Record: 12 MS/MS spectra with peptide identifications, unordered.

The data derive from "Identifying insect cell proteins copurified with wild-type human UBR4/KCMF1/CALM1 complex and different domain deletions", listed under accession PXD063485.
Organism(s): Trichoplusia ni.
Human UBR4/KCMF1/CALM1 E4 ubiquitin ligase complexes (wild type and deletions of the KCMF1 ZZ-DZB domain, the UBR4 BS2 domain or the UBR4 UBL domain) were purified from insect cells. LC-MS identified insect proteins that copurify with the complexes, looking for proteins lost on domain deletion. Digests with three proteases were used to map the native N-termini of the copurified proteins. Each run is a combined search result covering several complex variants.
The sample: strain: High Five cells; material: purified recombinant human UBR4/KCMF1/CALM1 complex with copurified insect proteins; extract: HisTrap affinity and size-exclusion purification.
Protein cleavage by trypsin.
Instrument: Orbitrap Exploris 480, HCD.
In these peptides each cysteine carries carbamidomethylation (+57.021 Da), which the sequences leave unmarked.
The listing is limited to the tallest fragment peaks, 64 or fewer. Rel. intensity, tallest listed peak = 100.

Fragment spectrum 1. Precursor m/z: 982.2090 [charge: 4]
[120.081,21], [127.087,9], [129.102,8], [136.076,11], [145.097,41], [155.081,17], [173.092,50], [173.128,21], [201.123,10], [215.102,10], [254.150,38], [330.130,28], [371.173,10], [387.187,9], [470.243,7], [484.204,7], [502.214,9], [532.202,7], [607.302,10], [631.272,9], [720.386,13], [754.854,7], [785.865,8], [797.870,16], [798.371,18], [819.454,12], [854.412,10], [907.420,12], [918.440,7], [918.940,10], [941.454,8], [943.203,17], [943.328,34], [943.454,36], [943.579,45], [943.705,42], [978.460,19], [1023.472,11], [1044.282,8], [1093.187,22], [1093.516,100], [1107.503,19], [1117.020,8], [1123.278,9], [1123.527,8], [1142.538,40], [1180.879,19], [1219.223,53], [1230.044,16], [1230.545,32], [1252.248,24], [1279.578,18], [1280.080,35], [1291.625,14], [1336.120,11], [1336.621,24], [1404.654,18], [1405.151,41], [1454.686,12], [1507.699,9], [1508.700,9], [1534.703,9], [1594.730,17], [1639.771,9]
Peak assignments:
* 120.081 = imm. F
* 129.102 = y1-H2O
* 136.076 = imm. Y
* 145.097 = a2
* 155.081 = b2-H2O
* 173.092 = b2
* 254.150 = b3-H2O
* 330.130 = internal VDD
* 371.173 = internal PLC
* 387.187 = b4
* 470.243 = internal PLCV
* 484.204 = b5-H2O
* 502.214 = b5
* 607.302 = internal PLCVH
* 631.272 = b6-H2O
* 720.386 = internal PLCVHL
* 797.870 = y14++
* 798.371 = y14++ isotope
* 854.412 = y15++
* 907.420 = y7
* 918.440 = y16++
* 918.940 = y16++ isotope
* 978.460 = y8
* 1093.187 = y28+++
* 1107.503 = y9
* 1230.044 = y21++
* 1230.545 = y21++ isotope
* 1279.578 = y22++
* 1280.080 = y22++ isotope
* 1291.625 = y11
* 1336.120 = y23++
* 1336.621 = y23++ isotope
* 1404.654 = y24++
* 1405.151 = y24++ isotope
* 1507.699 = y13
* 1508.700 = y13 isotope
* 1594.730 = y14
Proposed peptides:
1. ATVDDFPLCVHLVSDEYEQLSSEALEAGRICCNK - 0.90

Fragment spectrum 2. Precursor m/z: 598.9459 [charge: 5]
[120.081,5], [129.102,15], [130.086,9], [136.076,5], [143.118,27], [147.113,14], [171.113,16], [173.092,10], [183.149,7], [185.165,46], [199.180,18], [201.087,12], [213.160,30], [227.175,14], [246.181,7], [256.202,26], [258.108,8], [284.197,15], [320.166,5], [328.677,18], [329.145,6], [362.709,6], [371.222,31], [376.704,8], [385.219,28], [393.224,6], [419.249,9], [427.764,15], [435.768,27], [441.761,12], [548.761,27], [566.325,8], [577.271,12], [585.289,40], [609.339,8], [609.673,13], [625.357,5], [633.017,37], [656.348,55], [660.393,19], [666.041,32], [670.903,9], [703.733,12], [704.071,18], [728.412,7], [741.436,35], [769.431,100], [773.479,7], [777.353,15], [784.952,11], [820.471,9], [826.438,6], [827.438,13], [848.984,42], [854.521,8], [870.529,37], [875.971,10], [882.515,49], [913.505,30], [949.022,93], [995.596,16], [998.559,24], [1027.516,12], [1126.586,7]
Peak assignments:
* 129.102 = y1-H2O
* 130.086 = y1-NH3
* 143.118 = internal VA-CO
* 147.113 = y1
* 171.113 = internal VA
* 173.092 = internal TA
* 185.165 = internal IV-CO
* 199.180 = internal II-CO
* 201.087 = internal AE
* 213.160 = internal IV
* 227.175 = internal II
* 246.181 = y2
* 258.108 = internal AEG
* 284.197 = internal IVA
* 320.166 = b6-NH3++
* 328.677 = b6++
* 329.145 = internal AEGA
* 376.704 = b7-NH3++
* 385.219 = b7++
* 435.768 = y8++
* 441.761 = b8++
* 566.325 = y16+++
* 609.339 = y17+++
* 609.673 = y17+++ isotope
* 625.357 = internal PITAEL
* 633.017 = y18+++
* 656.348 = b6
* 660.393 = y6
* 666.041 = y19+++
* 670.903 = y12++
* 703.733 = y20+++
* 704.071 = y20+++ isotope
* 728.412 = y13++
* 741.436 = y21+++
* 769.431 = b7
* 773.479 = y7
* 784.952 = y14++
* 820.471 = y15++
* 848.984 = y16++
* 854.521 = a8
* 870.529 = y8
* 882.515 = b8
* 913.505 = y17++
* 949.022 = y18++
* 995.596 = b9
* 998.559 = y19++
Proposed peptides:
1. SGQRLNIIIVAEGAIDREGKPITAELVK - 0.99

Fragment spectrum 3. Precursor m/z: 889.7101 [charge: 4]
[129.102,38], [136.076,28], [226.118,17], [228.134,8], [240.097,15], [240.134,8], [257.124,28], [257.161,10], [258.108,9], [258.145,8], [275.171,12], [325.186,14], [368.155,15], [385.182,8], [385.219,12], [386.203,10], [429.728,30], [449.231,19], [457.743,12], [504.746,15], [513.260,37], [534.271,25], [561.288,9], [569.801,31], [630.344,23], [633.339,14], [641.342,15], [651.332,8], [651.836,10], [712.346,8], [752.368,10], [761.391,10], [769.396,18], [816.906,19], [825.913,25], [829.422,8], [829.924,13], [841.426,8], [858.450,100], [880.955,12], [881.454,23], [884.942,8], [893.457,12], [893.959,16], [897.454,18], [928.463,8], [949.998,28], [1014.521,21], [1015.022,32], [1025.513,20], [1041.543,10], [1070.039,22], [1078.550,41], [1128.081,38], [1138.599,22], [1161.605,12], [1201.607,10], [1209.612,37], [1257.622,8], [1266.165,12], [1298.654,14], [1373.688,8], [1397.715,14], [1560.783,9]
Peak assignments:
* 129.102 = y1-H2O
* 136.076 = imm. Y
* 226.118 = internal PQ
* 228.134 = internal VQ
* 240.097 = internal QE-H2O
* 240.134 = b2-NH3
* 257.124 = internal QQ
* 257.161 = b2
* 258.108 = internal QE
* 258.145 = y2-NH3
* 275.171 = y2
* 325.186 = internal VPQ
* 385.182 = internal QQQ
* 385.219 = b3
* 386.203 = y3-NH3
* 429.728 = y7++
* 449.231 = b7++
* 504.746 = b8-NH3++
* 513.260 = b8++
* 534.271 = y4
* 561.288 = b9-NH3++
* 569.801 = b9++
* 633.339 = y5
* 641.342 = b5
* 651.332 = b10++
* 651.836 = b10++ isotope
* 712.346 = internal PQVMQQ
* 752.368 = b6-NH3
* 761.391 = y6
* 769.396 = b6
* 829.422 = b13++
* 829.924 = b13++ isotope
* 841.426 = y7-NH3
* 858.450 = y7
* 884.942 = y15-NH3++
* 893.457 = y15++
* 893.959 = y15++ isotope
* 897.454 = b7
* 949.998 = b15++
* 1014.521 = y17++
* 1015.022 = y17++ isotope
* 1025.513 = b8
* 1070.039 = y18-NH3++
* 1078.550 = y18++
* 1128.081 = y19++
* 1138.599 = b9
* 1161.605 = y10
* 1209.612 = y20++
* 1266.165 = y21++
* 1373.688 = y12
Proposed peptides:
1. KQQQQQQQLYVQELQQRPDGFVPQVMQQK - 0.99

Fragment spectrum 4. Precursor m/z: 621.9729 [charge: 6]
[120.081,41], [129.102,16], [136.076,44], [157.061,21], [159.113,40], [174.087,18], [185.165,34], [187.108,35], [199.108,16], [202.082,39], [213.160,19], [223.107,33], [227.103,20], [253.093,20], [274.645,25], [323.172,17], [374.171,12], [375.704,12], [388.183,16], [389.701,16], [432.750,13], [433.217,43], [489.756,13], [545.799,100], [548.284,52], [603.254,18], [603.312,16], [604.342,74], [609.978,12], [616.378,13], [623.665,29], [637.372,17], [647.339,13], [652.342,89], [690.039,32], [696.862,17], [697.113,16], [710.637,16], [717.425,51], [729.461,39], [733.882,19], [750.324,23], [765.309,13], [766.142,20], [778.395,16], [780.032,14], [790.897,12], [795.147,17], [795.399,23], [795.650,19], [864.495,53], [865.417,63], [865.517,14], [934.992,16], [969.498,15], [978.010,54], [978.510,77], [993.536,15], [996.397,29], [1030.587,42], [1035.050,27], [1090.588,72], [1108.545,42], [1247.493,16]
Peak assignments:
* 120.081 = imm. F
* 129.102 = y1-H2O
* 136.076 = imm. Y
* 159.113 = a2
* 174.087 = internal SN-CO
* 187.108 = b2
* 199.108 = internal PE-CO
* 202.082 = internal SN
* 227.103 = internal PE
* 253.093 = internal HD
* 374.171 = internal PEF
* 388.183 = b4
* 432.750 = y7++
* 545.799 = y9++
* 603.312 = y10++
* 604.342 = y5
* 652.342 = y17+++
* 690.039 = y18+++
* 717.425 = y6
* 765.309 = b13-NH3++
* 864.495 = y7
* 969.498 = y17-NH3++
* 978.010 = y17++
* 978.510 = y17++ isotope
* 993.536 = y8
* 1090.588 = y9
Proposed peptides:
1. VSNSYDMFMRGEEILSGAQRIHDPEFLTERAK - 0.90

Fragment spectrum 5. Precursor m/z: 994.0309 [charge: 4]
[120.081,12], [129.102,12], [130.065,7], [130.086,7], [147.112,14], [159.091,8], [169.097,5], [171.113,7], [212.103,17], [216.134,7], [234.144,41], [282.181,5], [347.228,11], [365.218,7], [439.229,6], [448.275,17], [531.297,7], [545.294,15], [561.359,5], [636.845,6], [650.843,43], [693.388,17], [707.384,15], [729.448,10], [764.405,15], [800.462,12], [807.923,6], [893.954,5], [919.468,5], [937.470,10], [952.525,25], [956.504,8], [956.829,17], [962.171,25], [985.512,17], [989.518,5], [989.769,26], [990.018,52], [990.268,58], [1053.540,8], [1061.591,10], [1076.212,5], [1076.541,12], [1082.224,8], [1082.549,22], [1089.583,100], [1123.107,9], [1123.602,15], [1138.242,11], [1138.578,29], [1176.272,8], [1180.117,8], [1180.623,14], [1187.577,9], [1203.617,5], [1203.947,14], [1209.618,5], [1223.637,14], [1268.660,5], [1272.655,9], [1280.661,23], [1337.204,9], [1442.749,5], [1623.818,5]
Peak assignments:
* 120.081 = imm. F
* 129.102 = y1-H2O
* 130.086 = y1-NH3
* 147.112 = y1
* 159.091 = imm. W
* 169.097 = internal PA
* 171.113 = b2
* 212.103 = internal PN
* 216.134 = y2-H2O
* 234.144 = y2
* 282.181 = internal PAL
* 347.228 = y3
* 439.229 = internal PNIN
* 448.275 = y4
* 545.294 = b9++
* 561.359 = y5
* 650.843 = b11++
* 707.384 = b12++
* 729.448 = y7
* 764.405 = b13++
* 800.462 = y14++
* 807.923 = b14++
* 952.525 = b8
* 962.171 = y26+++
* 989.518 = precursor-H2O++++
* 989.769 = precursor-NH3++++
* 990.018 = precursor-NH3++++ isotope
* 990.268 = precursor-NH3++++ 2nd isotope
* 1061.591 = a9
* 1089.583 = b9
* 1123.107 = y20++
* 1123.602 = y20++ isotope
* 1138.242 = b30+++
* 1138.578 = b30+++ isotope
* 1180.117 = y21++
* 1180.623 = y21++ isotope
* 1187.577 = b21++
* 1209.618 = b32+++
* 1223.637 = y22++
* 1280.661 = y23++
* 1337.204 = y24++
* 1442.749 = y26++
Proposed peptides:
1. VAFTTRIYHPNINSNGSICLDILRSQWSPALTISK - 0.90

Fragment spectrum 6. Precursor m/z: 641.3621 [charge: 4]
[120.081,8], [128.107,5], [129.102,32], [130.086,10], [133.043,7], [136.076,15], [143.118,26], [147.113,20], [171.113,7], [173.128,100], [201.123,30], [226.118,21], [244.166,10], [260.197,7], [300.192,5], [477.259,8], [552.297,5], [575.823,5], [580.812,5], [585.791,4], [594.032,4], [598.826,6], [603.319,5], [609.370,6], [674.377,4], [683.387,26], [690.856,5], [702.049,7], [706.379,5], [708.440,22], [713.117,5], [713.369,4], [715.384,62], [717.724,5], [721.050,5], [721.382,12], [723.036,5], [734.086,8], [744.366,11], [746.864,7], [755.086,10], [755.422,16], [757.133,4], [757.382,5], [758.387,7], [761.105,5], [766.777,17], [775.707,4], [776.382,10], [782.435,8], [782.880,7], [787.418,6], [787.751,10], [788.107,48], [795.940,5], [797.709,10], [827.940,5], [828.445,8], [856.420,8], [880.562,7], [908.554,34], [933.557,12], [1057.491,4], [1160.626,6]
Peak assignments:
* 120.081 = imm. F
* 129.102 = y1-H2O
* 130.086 = y1-NH3
* 147.113 = y1
* 173.128 = a2
* 201.123 = b2
* 226.118 = internal PQ
* 260.197 = y2
* 300.192 = b3
* 477.259 = y12+++
* 552.297 = y14+++
* 580.812 = y9++
* 683.387 = y12-CH4SO++
* 706.379 = y12-H2O++
* 715.384 = y12++
* 755.086 = y19+++
* 755.422 = y19+++ isotope
* 788.107 = y20+++
* 795.940 = y14-CH4SO++
* 827.940 = y14++
* 828.445 = y14++ isotope
* 880.562 = a8
* 908.554 = b8
* 1160.626 = y9
Proposed peptides:
1. SIVIRPLEPQPATHLAREFM[Oxidation]IK - 0.90

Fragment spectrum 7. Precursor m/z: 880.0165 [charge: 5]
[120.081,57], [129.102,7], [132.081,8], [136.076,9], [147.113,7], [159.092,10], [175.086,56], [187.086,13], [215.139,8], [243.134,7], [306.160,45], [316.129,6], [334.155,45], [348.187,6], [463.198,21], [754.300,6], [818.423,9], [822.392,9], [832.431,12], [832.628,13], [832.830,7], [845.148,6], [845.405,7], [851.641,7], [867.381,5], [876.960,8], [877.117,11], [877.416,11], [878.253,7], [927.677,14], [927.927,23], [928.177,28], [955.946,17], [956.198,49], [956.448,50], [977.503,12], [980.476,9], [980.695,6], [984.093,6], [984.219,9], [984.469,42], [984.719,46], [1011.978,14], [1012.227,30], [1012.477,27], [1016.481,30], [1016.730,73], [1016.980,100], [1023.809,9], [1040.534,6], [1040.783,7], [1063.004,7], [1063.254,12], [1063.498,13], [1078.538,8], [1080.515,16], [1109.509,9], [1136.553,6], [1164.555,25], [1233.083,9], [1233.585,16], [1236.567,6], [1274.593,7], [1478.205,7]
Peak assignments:
* 120.081 = imm. F
* 129.102 = y1-H2O
* 136.076 = imm. Y
* 147.113 = y1
* 159.092 = imm. W
* 306.160 = a2
* 334.155 = b2
* 348.187 = y4
* 463.198 = b3
* 822.392 = y22+++
* 977.503 = y17++
* 1023.809 = y28+++
* 1078.538 = y19++
* 1080.515 = y30+++
* 1164.555 = y21++
* 1233.083 = y22++
* 1233.585 = y22++ isotope
* 1236.567 = y34+++
Proposed peptides:
1. FWEIISDEHGIDPTGAYHGDSDLQLERINVYYNEASGGK - 0.90

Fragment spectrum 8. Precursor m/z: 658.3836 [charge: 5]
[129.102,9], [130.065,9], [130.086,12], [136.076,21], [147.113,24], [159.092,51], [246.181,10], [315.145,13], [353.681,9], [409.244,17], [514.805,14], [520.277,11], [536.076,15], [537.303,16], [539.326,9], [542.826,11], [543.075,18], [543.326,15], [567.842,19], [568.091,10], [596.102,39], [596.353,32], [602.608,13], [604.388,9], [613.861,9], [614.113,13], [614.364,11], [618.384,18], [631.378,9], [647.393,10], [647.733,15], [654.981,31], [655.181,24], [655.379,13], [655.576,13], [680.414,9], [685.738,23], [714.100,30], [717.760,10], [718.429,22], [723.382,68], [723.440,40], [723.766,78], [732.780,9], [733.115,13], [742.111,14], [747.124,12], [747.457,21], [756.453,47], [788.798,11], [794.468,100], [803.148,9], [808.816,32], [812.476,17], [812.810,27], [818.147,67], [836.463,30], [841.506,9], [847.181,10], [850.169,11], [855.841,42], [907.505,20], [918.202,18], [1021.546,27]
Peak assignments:
* 129.102 = y1-H2O
* 130.086 = y1-NH3
* 136.076 = imm. Y
* 147.113 = y1
* 159.092 = imm. W
* 246.181 = y2
* 315.145 = internal WQ
* 353.681 = y5-NH3++
* 409.244 = y3
* 520.277 = y4-NH3
* 537.303 = y4
* 618.384 = b11++
* 654.981 = precursor-NH3^5
* 655.181 = precursor-NH3^5 isotope
* 655.379 = precursor-NH3^5 2nd isotope
* 655.576 = precursor-NH3^5 3rd isotope
* 685.738 = b18+++
* 723.382 = y5
* 756.453 = b20+++
* 794.468 = b21+++
* 812.476 = y21+++
* 812.810 = y21+++ isotope
* 818.147 = b22+++
* 836.463 = y6
* 855.841 = b23+++
* 907.505 = y7
* 1021.546 = y8
Proposed peptides:
1. LDQRLARLLGVHTQTRPVIVNALWQYVK - 0.90

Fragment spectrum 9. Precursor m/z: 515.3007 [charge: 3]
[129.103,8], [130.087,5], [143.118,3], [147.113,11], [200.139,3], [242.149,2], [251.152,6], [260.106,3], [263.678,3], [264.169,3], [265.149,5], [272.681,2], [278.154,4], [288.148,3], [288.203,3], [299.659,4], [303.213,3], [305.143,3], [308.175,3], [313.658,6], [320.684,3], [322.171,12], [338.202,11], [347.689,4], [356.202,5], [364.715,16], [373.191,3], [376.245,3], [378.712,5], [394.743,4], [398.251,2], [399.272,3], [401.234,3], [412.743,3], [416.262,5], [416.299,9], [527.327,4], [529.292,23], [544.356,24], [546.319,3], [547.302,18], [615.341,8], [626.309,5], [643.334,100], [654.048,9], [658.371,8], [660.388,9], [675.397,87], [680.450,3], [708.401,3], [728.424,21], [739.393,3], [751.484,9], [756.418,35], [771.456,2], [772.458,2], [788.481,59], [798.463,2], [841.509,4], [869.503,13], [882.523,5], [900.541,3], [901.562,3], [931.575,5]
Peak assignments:
* 129.103 = y1-H2O
* 130.087 = y1-NH3
* 147.113 = y1
* 200.139 = y3-NH3++
* 242.149 = internal LQ
* 260.106 = internal MQ
* 264.169 = y4-NH3++
* 265.149 = b4++
* 272.681 = y4++
* 288.148 = b2
* 303.213 = y2
* 313.658 = b5-NH3++
* 322.171 = b5++
* 338.202 = y5++
* 373.191 = internal LMQ
* 378.712 = b6++
* 394.743 = y6++
* 398.251 = internal RLQ
* 399.272 = y3-NH3
* 401.234 = b3
* 416.299 = y3
* 527.327 = y4-NH3
* 529.292 = b4
* 544.356 = y4
* 615.341 = a5
* 626.309 = b5-NH3
* 643.334 = b5
* 658.371 = y5-NH3
* 675.397 = y5
* 728.424 = a6
* 739.393 = b6-NH3
* 756.418 = b6
* 771.456 = y6-NH3
* 788.481 = y6
* 841.509 = a7
* 869.503 = b7
* 901.562 = y7
Proposed peptides:
1. MRLQNILMQLRK - 0.99

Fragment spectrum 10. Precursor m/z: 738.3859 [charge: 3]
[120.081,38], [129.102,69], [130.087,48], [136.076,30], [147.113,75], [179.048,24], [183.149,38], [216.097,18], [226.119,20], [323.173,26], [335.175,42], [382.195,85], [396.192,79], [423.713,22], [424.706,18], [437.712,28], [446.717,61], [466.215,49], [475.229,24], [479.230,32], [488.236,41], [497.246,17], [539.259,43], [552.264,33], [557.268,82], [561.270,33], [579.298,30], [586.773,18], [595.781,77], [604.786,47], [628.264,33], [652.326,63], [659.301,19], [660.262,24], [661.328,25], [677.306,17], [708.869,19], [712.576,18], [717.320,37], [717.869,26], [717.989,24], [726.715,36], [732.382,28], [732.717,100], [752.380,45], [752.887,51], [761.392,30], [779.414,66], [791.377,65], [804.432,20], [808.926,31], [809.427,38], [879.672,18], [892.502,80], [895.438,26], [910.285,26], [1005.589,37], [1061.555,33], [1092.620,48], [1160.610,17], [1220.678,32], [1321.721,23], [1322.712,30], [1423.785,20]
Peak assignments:
* 129.102 = y1-H2O
* 130.087 = y1-NH3
* 147.113 = y1
* 216.097 = internal QS
* 335.175 = y3
* 396.192 = b7++
* 437.712 = b8-H2O++
* 446.717 = b8++
* 466.215 = y4
* 488.236 = b9-H2O++
* 497.246 = b9++
* 539.259 = b5-H2O
* 552.264 = b10-H2O++
* 557.268 = b5
* 561.270 = b10++
* 579.298 = y5
* 595.781 = b11-H2O++
* 604.786 = b11++
* 652.326 = b12-H2O++
* 661.328 = b12++
* 708.869 = b13-H2O++
* 717.869 = b13++
* 732.382 = precursor-H2O+++
* 752.380 = b14-H2O++
* 752.887 = b14-H2O++ isotope
* 761.392 = b14++
* 779.414 = y7
* 791.377 = b7
* 808.926 = b15-H2O++
* 809.427 = b15-H2O++ isotope
* 892.502 = y8
* 1005.589 = y9
* 1092.620 = y10
* 1220.678 = y11
* 1321.721 = y12
Proposed peptides:
1. SREPSPHTTQSIISLLMGMK - 0.99

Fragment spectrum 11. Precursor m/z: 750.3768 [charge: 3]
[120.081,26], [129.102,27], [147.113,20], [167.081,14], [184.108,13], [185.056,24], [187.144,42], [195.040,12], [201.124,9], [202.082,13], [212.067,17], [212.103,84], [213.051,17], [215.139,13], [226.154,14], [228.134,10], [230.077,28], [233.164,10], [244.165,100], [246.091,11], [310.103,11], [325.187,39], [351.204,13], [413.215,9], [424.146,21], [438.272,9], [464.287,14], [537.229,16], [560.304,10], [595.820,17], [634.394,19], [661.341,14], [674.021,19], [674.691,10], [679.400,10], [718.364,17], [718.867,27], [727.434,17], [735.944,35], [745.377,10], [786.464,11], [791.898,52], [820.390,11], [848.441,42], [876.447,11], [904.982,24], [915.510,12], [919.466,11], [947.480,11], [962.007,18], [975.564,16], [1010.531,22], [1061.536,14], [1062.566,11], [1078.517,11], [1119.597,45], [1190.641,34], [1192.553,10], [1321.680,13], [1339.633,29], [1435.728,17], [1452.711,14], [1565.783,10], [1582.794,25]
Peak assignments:
* 120.081 = imm. F
* 129.102 = y1-H2O
* 147.113 = y1
* 184.108 = internal NP-CO
* 202.082 = a2
* 212.067 = b2-H2O
* 212.103 = internal NP
* 213.051 = b2-NH3
* 226.154 = y2-H2O
* 228.134 = internal NL
* 230.077 = b2
* 244.165 = y2
* 246.091 = internal NM
* 310.103 = b3-NH3
* 325.187 = internal PNL
* 424.146 = b4-NH3
* 438.272 = internal PNLL
* 537.229 = b5-NH3
* 560.304 = y9++
* 595.820 = y10++
* 661.341 = y11++
* 674.021 = y17+++
* 718.364 = y12++
* 718.867 = y12++ isotope
* 786.464 = y6
* 791.898 = y13++
* 848.441 = y14++
* 904.982 = y15++
* 915.510 = y7
* 962.007 = y16++
* 1010.531 = y17++
* 1062.566 = y8
* 1119.597 = y9
* 1190.641 = y10
* 1321.680 = y11
* 1435.728 = y12
* 1565.783 = y13-NH3
* 1582.794 = y13
Proposed peptides:
1. DNPNLLFNMAGFECRILPK - 0.99

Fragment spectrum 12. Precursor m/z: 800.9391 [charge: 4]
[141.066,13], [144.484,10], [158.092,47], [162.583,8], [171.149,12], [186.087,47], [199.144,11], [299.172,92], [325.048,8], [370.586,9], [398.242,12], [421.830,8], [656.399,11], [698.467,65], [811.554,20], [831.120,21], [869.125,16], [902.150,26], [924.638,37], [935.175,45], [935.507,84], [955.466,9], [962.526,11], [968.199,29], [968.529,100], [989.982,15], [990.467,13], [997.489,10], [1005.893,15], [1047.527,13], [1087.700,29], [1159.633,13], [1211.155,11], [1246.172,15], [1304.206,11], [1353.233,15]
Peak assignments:
* 158.092 = a2
* 171.149 = internal VV-CO
* 186.087 = b2
* 199.144 = internal VV
* 299.172 = b3
* 398.242 = b4
* 656.399 = y11++
* 698.467 = y6
* 811.554 = y7
* 869.125 = y21+++
* 902.150 = y22+++
* 924.638 = y8
* 935.175 = y23+++
* 935.507 = y23+++ isotope
* 962.526 = b10-H2O
* 968.199 = y24+++
* 1005.893 = y25+++
* 1087.700 = y9
* 1159.633 = y18++
Proposed peptides:
1. NAIVVVDATPFRQWYESHYLLPLGRKK - 0.90